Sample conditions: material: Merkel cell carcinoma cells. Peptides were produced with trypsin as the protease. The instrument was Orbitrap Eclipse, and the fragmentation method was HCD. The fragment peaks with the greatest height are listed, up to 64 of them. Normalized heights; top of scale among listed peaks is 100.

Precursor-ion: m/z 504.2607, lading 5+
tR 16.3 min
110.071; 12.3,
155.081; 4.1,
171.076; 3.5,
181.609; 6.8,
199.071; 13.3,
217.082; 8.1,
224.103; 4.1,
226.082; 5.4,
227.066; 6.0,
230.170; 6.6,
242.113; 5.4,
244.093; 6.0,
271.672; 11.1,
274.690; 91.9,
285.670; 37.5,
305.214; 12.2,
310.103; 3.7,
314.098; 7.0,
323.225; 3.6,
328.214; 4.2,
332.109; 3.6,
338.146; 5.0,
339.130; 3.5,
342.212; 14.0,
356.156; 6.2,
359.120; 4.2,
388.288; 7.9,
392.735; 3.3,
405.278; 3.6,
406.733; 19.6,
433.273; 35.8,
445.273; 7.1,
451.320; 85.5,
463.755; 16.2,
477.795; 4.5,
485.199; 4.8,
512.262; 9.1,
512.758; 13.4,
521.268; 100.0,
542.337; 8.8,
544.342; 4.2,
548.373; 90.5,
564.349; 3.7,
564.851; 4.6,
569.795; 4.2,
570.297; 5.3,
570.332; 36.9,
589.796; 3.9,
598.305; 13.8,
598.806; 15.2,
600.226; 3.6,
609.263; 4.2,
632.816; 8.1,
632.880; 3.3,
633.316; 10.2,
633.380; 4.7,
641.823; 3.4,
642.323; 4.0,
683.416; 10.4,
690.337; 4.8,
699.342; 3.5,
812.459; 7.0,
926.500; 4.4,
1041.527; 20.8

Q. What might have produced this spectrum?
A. (+304.21)-QHLENDPGSNEDTDIPK(+304.21)
Reliability: very high

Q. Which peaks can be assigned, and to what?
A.
mz,ion
110.071,immonium H
155.081,PG internal
199.071,DT-H2O internal
217.082,DT internal
224.103,PGS-H2O internal
226.082,EN-H2O internal
242.113,PGS internal
244.093,EN internal
274.690,y2++
285.670,b2++
305.214,whole tag
314.098,DTD-H2O internal
332.109,DTD internal
342.212,b3++
356.156,PGSN internal
359.120,END internal
405.278,a1
406.733,b4++
433.273,b1
451.320,y1
463.755,b5++
485.199,PGSNE internal
512.262,b6-H2O++
512.758,b6-NH3++
521.268,b6++
542.337,a2
548.373,y2
569.795,b7++
570.297,b7++ isotope
570.332,b2
589.796,b8-NH3++
598.305,b8++
598.806,b8++ isotope
600.226,PGSNED internal
632.816,b9-H2O++
633.316,b9-H2O++ isotope
641.823,b9++
642.323,b9++ isotope
683.416,b3
812.459,b4
926.500,b5
1041.527,b6

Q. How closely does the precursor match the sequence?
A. Calculated m/z: 504.2601; error: +1.2 ppm.